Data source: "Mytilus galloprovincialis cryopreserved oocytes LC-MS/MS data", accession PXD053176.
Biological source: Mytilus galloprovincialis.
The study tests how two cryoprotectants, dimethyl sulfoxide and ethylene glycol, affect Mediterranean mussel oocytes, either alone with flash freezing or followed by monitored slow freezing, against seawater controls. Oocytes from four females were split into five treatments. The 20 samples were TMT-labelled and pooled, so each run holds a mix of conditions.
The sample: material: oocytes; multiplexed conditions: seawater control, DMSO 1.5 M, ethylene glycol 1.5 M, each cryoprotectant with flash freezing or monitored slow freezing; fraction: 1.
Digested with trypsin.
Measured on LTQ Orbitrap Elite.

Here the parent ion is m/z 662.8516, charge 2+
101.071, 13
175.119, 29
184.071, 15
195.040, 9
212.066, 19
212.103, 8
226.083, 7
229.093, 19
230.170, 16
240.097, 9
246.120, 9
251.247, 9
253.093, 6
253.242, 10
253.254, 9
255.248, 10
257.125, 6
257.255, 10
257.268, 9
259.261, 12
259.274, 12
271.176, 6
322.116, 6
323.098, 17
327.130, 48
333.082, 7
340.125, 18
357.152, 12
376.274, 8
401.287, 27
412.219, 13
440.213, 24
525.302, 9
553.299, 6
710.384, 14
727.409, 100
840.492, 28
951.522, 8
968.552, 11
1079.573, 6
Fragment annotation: 101.071 -> imm Q, 175.119 -> y1, 212.066 -> b2-NH3, 212.103 -> PN internal, 229.093 -> b2, 257.125 -> QQ internal, 271.176 -> y2-NH3, 327.130 -> PND internal, 340.125 -> b3-NH3, 357.152 -> b3, 401.287 -> y3, 440.213 -> LPND internal, 553.299 -> PNDIL internal, 710.384 -> y6-NH3, 727.409 -> y6, 840.492 -> y7, 951.522 -> y8-NH3, 968.552 -> y8
Sequence: NNQQLPNDILR [very strong]
Formula: C55H93N19O19; Theoretical neutral mass: 1323.6895 Da; Backbone bonds with an ion: 6 of 10; Taxon: Mytilus galloprovincialis; Precursor neutral mass: 1323.689 Da